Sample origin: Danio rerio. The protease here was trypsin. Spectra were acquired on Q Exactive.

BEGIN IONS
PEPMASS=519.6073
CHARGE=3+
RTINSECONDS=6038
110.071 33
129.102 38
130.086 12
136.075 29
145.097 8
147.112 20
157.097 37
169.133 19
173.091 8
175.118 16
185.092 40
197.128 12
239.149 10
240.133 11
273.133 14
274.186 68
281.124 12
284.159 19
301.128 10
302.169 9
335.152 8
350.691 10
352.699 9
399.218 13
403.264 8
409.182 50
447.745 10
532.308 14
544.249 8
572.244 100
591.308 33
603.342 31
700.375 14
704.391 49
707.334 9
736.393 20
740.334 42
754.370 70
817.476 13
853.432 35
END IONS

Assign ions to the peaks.
147.112	y1 +K
403.264	y3 +QK
532.308	y4 +E
603.342	y5 +A
704.391	y6 +T
352.699	y6(2+)
817.476	y7 +L
281.124	b2 +(ac)-TH
409.182	b3 +Q
572.244	b4 +Y
335.152	b5(2+) +P
740.334	b6 +A
129.102	y1-18
130.086	y1-17
544.249	a4
145.097	int TA-28
173.091	int TA
110.071	immonium H
136.075	immonium Y

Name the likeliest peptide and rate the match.
(ac)-THQYPALTAEQKK
Estimated probability: 99%

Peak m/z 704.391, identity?
m/z 704.391 is y6: the last 6 residues (TAEQKK), charge 1+.